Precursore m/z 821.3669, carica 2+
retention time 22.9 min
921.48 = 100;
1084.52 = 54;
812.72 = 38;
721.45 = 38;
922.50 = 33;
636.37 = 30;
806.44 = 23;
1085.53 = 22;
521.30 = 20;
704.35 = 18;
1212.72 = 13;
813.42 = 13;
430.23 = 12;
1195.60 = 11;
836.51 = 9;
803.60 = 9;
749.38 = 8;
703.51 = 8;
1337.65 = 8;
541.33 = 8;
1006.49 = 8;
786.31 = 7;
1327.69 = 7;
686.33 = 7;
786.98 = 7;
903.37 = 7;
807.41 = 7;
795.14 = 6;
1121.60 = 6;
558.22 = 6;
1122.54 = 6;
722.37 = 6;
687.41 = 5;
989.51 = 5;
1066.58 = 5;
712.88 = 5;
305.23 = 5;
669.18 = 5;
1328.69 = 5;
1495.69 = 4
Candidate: LSNDQYN[Deamidated]GIDTDASK
Certainty: confident, 98%
PTMs: deamidation on N7
Chemical formula: C67H104N18O30
Calculated monoisotopic mass: 1640.7166 Da
Share of listed intensity explained: 87%
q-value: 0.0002
Explained peaks: 305.23 -> y3; 430.23 -> b4; 521.30 -> y5; 541.33 -> b5-NH3; 558.22 -> b5; 636.37 -> y6; 703.51 -> b6-H2O; 704.35 -> b6-NH3; 721.45 -> b6 or y13++; 749.38 -> y7; 806.44 -> y8; 807.41 -> y8 M+1; 812.72 -> prec-H2O++; 836.51 -> b7; 903.37 -> y9-H2O; 921.48 -> y9; 922.50 -> y9 M+1; 989.51 -> b9-NH3; 1006.49 -> b9; 1066.58 -> y10-H2O; 1084.52 -> y10; 1085.53 -> y10 M+1; 1121.60 -> b10; 1195.60 -> y11-NH3; 1212.72 -> y11; 1327.69 -> y12; 1328.69 -> y12 M+1; 1337.65 -> b12; 1495.69 -> b14

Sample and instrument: Origin (species): Eubacterium limosum. Proteome of Eubacterium limosum grown on gamma-butyrobetaine to identify enzymes for its demethylation. Four biological replicate cultures were analyzed; comparison to lactate-grown cells comes from earlier datasets. Digested with trypsin. MS/MS acquired on Orbitrap Fusion. Fragment masses are of low resolution, good to about 0.5 m/z.